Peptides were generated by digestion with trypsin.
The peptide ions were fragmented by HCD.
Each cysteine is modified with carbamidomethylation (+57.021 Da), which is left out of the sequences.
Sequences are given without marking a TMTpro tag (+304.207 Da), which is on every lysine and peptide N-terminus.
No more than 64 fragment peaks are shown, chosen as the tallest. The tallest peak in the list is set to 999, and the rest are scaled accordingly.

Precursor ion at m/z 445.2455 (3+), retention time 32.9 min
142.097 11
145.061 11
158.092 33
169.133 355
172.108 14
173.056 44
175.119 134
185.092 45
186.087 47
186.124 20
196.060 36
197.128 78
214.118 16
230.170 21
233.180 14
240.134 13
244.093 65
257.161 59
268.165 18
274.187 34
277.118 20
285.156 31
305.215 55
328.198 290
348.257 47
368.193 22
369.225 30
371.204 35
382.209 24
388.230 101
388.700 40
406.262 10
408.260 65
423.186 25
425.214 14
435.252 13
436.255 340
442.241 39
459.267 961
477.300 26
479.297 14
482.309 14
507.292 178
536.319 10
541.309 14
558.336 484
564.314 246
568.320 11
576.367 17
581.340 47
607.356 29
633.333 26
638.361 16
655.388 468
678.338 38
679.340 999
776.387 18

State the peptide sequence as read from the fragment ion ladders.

The precursor ion (m/z 445.2455, charge 3+) has a neutral mass of 1332.715 Da.

Series: y; read from: C-terminus; start: water plus a proton (19.018):
y1 175.119: +156.101 = R
y2 274.187: +99.068 = V
y3 388.230: +114.043 = N
y4 459.267: +71.037 = A
y5 558.336: +99.069 = V
y6 655.388: +97.052 = P
MH+ - last y ion: 678.33 = residues left unassigned

b ions in order from the N-terminus, measured from a proton (1.007):
b1 436.255: +435.248 = M with the terminal +304.21
b2 507.292: +71.037 = A
b3 564.314: +57.022 = G
b4 679.340: +115.026 = D
b5 776.387: +97.047 = P

matched_peptide = MAGDPVANVR; calculated_mass = 1332.714 Da.

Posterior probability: 0.99
Annotation:
mz,ion
145.06,GD-CO internal
158.09,y1-NH3
169.13,PV-CO internal
173.06,GD internal
175.12,y1
186.09,AN internal
186.12,NV-CO internal
197.13,PV internal
214.12,NV internal
244.09,AGD internal
257.16,y2-NH3
268.17,PVA internal
274.19,y2
285.16,VAN internal
305.22,cleaved tag
328.20,y6++
371.20,y3-NH3
382.21,PVAN internal
388.23,y3
408.26,a1
436.26,b1
442.24,y4-NH3
459.27,y4
479.30,a2
507.29,b2
536.32,a3
541.31,y5-NH3
558.34,y5
564.31,b3
638.36,y6-NH3
655.39,y6
679.34,b4
776.39,b5